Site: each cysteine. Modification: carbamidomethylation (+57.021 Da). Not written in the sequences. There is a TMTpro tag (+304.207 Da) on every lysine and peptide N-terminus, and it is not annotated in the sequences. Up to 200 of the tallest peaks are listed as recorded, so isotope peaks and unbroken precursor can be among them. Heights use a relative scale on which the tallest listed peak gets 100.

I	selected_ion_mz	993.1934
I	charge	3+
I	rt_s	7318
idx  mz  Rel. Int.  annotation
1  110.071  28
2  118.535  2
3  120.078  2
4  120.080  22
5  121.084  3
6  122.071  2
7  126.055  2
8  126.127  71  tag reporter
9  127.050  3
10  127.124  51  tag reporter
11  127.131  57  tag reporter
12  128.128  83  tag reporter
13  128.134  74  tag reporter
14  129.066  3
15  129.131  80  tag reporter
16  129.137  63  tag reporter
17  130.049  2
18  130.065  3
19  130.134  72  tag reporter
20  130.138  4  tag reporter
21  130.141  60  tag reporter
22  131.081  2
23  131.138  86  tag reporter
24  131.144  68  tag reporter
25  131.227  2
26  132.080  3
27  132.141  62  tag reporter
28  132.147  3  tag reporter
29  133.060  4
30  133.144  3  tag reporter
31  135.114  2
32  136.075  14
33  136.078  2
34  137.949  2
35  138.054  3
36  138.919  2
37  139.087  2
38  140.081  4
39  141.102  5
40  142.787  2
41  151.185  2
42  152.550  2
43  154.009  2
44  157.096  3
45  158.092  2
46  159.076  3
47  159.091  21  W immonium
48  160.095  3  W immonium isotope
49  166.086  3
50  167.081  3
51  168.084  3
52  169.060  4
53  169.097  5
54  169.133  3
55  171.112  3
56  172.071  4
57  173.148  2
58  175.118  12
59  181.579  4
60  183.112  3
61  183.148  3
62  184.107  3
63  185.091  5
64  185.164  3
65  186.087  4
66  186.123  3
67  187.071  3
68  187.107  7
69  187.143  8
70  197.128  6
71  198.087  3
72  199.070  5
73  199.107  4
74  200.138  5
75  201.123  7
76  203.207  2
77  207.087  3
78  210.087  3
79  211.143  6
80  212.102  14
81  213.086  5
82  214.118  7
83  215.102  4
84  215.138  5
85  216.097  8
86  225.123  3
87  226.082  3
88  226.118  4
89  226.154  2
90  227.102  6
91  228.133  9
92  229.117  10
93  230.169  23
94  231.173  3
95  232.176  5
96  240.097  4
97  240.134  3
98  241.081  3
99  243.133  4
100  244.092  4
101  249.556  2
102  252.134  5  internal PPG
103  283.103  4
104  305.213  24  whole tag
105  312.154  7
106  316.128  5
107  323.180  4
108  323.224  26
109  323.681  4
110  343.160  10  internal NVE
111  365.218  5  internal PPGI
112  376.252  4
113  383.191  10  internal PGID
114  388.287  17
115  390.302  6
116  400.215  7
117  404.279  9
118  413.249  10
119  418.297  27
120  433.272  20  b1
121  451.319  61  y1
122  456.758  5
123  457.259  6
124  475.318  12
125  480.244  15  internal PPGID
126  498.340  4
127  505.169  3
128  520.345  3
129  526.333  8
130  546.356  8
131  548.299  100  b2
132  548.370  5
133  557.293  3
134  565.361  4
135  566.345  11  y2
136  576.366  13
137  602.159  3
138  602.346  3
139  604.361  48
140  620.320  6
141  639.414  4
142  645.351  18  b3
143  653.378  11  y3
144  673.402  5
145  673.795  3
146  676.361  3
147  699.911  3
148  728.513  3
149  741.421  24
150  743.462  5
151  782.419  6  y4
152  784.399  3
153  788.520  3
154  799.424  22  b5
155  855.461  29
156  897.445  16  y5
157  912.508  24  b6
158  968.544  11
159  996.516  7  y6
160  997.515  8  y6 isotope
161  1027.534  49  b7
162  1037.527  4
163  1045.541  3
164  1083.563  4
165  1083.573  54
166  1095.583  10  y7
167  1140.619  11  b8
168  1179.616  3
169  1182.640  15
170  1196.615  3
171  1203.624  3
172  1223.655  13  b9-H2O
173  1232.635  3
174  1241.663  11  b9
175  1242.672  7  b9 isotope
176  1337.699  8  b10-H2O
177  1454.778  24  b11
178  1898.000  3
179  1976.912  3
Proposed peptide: QDPPGIDLTNVEWLVVDESDK
Match confidence: firm
Chemical formula: C120[13C]14H211N27[15N]4O44
Mass error: +0.2 ppm
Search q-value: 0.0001
Source protein: Probable ATP-dependent RNA helicase DDX52 (Ddx52, Q8K301)
Residues: 303-323
Organism: Mus musculus
Stretches of unproven order: P4-G5, N10-V11, E12-L14

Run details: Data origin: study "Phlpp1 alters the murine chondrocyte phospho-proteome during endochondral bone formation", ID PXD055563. The sample was sourced from Mus musculus. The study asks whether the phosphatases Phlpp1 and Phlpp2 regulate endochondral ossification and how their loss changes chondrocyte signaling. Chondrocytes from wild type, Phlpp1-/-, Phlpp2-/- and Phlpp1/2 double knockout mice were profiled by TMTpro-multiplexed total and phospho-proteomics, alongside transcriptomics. Recorded for this sample: material: chondrocytes; extract: total protein (unenriched); fraction: 10. Peptides were produced with trypsin as the protease. Spectra from Orbitrap Fusion Lumos.